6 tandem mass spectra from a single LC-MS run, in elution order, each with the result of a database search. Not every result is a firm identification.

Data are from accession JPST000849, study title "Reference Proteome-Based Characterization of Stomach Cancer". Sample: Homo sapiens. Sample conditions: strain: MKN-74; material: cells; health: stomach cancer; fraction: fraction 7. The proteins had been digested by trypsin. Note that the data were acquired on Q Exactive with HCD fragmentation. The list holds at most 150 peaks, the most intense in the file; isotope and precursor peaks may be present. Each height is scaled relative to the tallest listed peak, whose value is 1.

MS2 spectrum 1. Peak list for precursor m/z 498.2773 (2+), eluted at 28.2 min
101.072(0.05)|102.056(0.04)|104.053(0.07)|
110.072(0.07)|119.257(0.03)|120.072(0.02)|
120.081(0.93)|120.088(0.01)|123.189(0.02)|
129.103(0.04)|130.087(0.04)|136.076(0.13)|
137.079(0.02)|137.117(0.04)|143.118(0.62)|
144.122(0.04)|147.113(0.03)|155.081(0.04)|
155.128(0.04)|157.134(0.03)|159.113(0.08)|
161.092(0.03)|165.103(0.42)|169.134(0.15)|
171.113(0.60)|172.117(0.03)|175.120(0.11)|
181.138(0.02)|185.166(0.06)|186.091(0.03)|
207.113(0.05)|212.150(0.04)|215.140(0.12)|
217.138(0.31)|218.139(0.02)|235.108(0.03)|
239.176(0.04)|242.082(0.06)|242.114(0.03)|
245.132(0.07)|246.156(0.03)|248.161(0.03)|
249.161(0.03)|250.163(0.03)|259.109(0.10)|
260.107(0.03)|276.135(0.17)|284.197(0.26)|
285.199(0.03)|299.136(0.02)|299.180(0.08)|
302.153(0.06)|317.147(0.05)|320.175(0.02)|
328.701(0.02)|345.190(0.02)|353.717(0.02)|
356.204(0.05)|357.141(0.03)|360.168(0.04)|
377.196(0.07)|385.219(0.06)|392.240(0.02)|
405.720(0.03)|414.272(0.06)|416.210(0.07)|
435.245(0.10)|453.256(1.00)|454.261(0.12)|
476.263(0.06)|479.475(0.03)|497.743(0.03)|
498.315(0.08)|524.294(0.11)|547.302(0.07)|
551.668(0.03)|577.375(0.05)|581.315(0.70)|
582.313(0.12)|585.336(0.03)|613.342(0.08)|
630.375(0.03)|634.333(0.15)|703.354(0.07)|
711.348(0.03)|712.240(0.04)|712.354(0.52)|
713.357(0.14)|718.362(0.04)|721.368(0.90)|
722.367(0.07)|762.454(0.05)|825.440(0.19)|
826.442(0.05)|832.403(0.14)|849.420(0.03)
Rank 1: AVIMGAPGSGK[Label:13C(6)15N(2)] (prob. 0.99)
Source protein: GTP:AMP phosphotransferase AK3, mitochondrial (AK3, Q9UIJ7)
Ions assigned: 453.256 [y5] | 581.315 [y7] | 143.118 [a2] | 171.113 [b2] | 712.354 [y8] | 217.138 [internal IM-CO] | 284.197 [b3] | 825.440 [y9] | 713.357 [y8 13C] | 454.261 [y5 13C] | 582.313 [y7 13C] | 524.294 [y6] | 435.245 [y5-H2O] | 299.180 [y3] | 245.132 [internal IM] | 104.053 [imm. M] | 302.153 [internal IMG] | 826.442 [y9 13C] | 356.204 [y4] | 155.081 [internal PG] | 212.150 [y2] | 144.122 [a2 13C] | 137.117 [y1-H2O] | 155.128 [y1] | 172.117 [b2 13C] | 285.199 [b3 13C] | 242.114 [internal PGS] | 260.107 [internal MGA] | 299.136 [internal PGSG] | 218.139 [internal IM-CO 13C]

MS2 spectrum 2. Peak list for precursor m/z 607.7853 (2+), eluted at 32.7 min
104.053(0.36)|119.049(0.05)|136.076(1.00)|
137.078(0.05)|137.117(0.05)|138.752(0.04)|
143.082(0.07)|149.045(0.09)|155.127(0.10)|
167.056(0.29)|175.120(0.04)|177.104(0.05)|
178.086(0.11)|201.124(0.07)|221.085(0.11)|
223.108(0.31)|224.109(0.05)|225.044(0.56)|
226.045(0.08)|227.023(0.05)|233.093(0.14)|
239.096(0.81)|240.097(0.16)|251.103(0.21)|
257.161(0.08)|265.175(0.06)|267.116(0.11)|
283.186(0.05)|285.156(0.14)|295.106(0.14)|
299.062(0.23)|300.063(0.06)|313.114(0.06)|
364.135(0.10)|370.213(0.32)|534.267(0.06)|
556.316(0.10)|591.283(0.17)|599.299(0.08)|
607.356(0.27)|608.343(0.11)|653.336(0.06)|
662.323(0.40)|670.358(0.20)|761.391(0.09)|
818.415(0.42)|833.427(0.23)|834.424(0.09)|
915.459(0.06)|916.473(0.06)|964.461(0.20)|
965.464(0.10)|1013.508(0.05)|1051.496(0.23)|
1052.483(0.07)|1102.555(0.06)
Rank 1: YSMYNSVSQK[Label:13C(6)15N(2)] (prob. 0.99)
Source protein: Cap-specific mRNA (nucleoside-2'-O-)-methyltransferase 1 (CMTR1, Q8N1G2)
Ions assigned: 136.076 [imm. Y] | 104.053 [imm. M] | 370.213 [y3] | 223.108 [a2] | 833.427 [y7] | 1051.496 [y9] | 251.103 [b2] | 964.461 [y8] | 670.358 [y6] | 233.093 [b2-H2O] | 364.135 [b3-H2O] | 965.464 [y8 13C] | 155.127 [y1] | 556.316 [y5] | 834.424 [y7 13C] | 265.175 [y2-H2O] | 653.336 [y6-NH3] | 224.109 [a2 13C] | 137.117 [y1-H2O] | 283.186 [y2] | 137.078 [imm. Y 13C]

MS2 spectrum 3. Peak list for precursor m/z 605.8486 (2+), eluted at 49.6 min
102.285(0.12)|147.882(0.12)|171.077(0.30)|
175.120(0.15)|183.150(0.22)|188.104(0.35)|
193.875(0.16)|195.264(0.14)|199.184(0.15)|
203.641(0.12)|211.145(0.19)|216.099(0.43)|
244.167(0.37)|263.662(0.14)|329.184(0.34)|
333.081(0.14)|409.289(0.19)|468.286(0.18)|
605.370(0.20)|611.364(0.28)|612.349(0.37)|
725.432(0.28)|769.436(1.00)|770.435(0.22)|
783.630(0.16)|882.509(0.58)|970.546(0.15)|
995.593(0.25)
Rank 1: NTLISASQQLK[Label:13C(6)15N(2)] (prob. 0.75)
Ions assigned: 769.436 [y7] | 882.509 [y8] | 216.099 [b2] | 188.104 [a2] | 329.184 [b3] | 611.364 [y5] | 995.593 [y9] | 770.435 [y7 13C]

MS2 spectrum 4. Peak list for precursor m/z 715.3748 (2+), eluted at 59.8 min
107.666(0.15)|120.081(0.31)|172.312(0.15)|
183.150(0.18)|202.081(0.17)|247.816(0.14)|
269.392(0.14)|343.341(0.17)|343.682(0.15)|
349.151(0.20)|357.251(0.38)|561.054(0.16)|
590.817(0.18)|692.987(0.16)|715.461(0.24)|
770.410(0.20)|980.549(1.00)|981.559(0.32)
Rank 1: NSFTPLSSSNTIR[Label:13C(6)] (prob. 0.80)
Ions assigned: 980.549 [y9] | 981.559 [y9 13C] | 120.081 [imm. F] | 770.410 [y7] | 349.151 [b3] | 202.081 [b2]

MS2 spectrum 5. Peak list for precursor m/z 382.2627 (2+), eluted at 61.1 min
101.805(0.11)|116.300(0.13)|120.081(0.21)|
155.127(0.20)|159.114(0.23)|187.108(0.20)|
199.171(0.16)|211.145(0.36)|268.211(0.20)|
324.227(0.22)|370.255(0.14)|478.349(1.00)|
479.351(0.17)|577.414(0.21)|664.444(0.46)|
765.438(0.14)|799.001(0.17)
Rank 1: VSVPLLK[Label:13C(6)15N(2)] (prob. 0.99)
Source protein: Tubulin-specific chaperone D (TBCD, Q9BTW9)
Ions assigned: 478.349 [y4] | 664.444 [y6] | 211.145 [internal PL] | 159.114 [a2] | 324.227 [internal PLL] | 577.414 [y5] | 187.108 [b2] | 268.211 [y2] | 155.127 [y1] | 479.351 [y4 13C]

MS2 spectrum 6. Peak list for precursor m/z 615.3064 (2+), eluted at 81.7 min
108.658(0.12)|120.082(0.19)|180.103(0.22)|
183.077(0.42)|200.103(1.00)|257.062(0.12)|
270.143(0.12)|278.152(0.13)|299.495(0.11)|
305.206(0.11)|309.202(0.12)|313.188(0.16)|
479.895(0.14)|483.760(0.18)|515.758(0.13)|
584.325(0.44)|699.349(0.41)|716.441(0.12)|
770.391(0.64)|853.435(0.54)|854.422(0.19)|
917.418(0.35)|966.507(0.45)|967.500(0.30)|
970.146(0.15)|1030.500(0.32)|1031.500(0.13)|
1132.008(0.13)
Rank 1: AQLM[Oxidation]ADFQAGR[Label:13C(6)] (prob. 0.99)
Source protein: Plectin (PLEC, Q15149)
Ions assigned: 200.103 [b2] | 770.391 [y7] | 966.507 [y9-CH4SO] | 584.325 [y5] | 183.077 [b2-NH3] | 699.349 [y6] | 917.418 [y8] | 1030.500 [y9] | 120.082 [imm. F] | 483.760 [y9-CH4SO 2+] | 313.188 [b3] | 515.758 [y9 2+] | 1031.500 [y9 13C] | 309.202 [y3]